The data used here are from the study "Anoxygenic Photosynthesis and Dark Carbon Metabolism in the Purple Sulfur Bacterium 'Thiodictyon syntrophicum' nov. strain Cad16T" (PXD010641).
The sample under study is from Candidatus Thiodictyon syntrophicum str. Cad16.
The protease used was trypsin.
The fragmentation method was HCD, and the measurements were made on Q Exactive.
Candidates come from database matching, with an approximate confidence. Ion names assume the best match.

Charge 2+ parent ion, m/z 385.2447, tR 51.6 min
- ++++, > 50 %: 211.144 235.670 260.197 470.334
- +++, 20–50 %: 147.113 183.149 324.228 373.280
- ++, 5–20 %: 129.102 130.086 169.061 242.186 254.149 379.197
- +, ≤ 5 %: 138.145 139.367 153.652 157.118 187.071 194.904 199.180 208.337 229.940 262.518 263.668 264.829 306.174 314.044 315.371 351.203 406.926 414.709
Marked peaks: 470.334 y4, 235.670 y4^2, 211.144 LP internal, 260.197 y2, 373.280 y3, 183.149 LP-28 internal, 147.113 y1, 324.228 LPL internal, 129.102 y1-18, 130.086 y1-17, 379.197 b4-18, 169.061 b2-18, 242.186 y2-18, 187.071 b2
ID: EGLPLLK - 0.99
Mods: none; Calculated monoisotopic mass: 768.4745 Da; Bond coverage: 5 of 6; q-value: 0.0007; Taxon: Candidatus Thiodictyon; Residues whose order the peaks leave open: E1-G2